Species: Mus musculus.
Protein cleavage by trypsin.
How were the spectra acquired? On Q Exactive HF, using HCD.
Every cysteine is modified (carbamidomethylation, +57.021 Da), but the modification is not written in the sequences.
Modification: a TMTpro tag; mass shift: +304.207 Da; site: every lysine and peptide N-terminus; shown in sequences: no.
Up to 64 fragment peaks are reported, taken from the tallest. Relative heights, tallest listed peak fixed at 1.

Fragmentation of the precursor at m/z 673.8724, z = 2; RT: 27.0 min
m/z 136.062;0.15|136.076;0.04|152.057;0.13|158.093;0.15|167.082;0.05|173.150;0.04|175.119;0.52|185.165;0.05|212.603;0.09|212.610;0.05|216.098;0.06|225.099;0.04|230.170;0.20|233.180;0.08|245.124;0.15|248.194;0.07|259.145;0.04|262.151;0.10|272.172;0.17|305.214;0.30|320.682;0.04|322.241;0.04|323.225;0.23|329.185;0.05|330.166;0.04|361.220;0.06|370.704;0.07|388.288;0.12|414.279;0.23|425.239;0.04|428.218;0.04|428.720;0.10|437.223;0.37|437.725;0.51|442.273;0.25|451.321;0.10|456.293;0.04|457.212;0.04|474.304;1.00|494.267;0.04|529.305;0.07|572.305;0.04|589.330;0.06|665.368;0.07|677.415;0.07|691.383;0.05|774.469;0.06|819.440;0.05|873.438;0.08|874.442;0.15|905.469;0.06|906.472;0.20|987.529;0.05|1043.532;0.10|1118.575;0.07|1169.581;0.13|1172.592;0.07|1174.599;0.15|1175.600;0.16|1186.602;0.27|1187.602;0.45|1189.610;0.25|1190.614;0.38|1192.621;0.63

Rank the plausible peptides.
HSQTDLVSR
Probability correct: 99%

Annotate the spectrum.
158.093 = y1-17, 175.119 = y1, 245.124 = y2-17, 262.151 = y2, 305.214 = intact tag, 330.166 = internal TDL, 361.220 = y3, 370.704 = b4-18^2, 414.279 = a1, 428.218 = b5-18^2, 437.223 = b5^2, 442.273 = b1, 456.293 = y4-18, 474.304 = y4, 529.305 = b2, 572.305 = y5-17, 589.330 = y5, 873.438 = b5, 905.469 = y8

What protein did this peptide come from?
Tumor protein p53-inducible protein 11 (Trp53i11, Q4QQM4), residues 13 to 21.

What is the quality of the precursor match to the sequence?
Theoretical m/z = 673.8710, thus error = +2.1 ppm.

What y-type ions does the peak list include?
y1, y2, y3, y4, y5 and y8.